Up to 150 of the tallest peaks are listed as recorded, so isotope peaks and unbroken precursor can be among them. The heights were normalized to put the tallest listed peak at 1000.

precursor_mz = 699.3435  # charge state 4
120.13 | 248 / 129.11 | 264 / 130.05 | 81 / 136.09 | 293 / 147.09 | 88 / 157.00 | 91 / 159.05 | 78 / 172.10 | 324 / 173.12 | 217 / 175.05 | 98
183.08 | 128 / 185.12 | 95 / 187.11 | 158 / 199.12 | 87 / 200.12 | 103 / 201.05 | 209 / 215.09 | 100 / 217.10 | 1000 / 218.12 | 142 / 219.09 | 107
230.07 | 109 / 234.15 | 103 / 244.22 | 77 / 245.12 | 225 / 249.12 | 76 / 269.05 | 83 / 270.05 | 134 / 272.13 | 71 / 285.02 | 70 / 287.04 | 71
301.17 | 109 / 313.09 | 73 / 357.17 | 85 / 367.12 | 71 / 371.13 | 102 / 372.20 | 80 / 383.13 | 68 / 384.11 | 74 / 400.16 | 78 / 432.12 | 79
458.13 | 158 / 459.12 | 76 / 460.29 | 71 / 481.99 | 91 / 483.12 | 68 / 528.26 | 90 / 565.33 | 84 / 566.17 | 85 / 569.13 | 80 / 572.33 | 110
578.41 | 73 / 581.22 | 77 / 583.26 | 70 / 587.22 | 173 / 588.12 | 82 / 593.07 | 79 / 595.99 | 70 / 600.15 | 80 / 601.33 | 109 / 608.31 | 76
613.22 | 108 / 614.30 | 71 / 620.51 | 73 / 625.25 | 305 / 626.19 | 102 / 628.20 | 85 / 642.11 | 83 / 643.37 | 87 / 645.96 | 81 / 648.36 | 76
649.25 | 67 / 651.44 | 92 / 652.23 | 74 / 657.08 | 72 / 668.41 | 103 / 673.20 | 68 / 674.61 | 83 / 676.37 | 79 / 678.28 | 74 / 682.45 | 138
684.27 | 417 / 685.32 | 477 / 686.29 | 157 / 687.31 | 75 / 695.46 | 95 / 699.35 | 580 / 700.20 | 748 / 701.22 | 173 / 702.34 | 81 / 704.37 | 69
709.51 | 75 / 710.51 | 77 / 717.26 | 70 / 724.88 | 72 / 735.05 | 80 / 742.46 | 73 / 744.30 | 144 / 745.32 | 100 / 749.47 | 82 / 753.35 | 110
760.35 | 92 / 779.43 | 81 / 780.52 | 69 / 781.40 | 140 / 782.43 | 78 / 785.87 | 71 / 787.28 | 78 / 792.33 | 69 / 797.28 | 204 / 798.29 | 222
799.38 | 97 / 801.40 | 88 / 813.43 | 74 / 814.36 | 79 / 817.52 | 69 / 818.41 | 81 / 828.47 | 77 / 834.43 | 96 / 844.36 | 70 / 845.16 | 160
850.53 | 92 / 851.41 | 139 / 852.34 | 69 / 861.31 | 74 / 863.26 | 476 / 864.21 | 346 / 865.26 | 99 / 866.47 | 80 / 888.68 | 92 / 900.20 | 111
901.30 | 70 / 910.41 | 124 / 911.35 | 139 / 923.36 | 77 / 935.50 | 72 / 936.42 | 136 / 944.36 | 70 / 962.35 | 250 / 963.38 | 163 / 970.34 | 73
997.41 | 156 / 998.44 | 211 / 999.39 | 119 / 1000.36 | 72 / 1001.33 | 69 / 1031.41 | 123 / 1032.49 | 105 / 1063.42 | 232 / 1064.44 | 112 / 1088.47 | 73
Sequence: MLSSLSIHQFMGVDNATVYLESHSK [99%]
Elemental formula: C122H192N32O39S2
Calculated monoisotopic mass: 2793.3466 Da
Mass error: -0.6 ppm
Explained intensity: 22%
Cleavages seen: 14 of 24
From protein: LD24355p (Dmel\CG3163, Q9W1C8)
Position in protein: 344-368
Protein's organism: Drosophila melanogaster
Precursor neutral mass: 2793.345 Da
Annotation: imm. Y at 136.09 | y1 at 147.09 | a2 at 217.10 | y2 at 234.15 | b2 at 245.12 | y3 at 371.13 | y4 at 458.13 | y5-H2O at 569.13 | y5 at 587.22 | y5 M+1 at 588.12 | y11++ at 625.25 | y12++ at 682.45 | y14++ at 760.35 | y7 at 863.26 | y8-H2O at 944.36 | y8 at 962.35 | b9 at 997.41 | y9 at 1063.42 | y9 M+1 at 1064.44 | y19++ at 1088.47

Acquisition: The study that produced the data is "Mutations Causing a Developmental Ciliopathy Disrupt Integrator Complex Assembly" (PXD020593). The study's record names Drosophila melanogaster and Homo sapiens. Sample conditions: strain: S2. Digestion protease: trypsin. Data were collected on Orbitrap Fusion. Fragment m/z values are accurate only to about 0.5.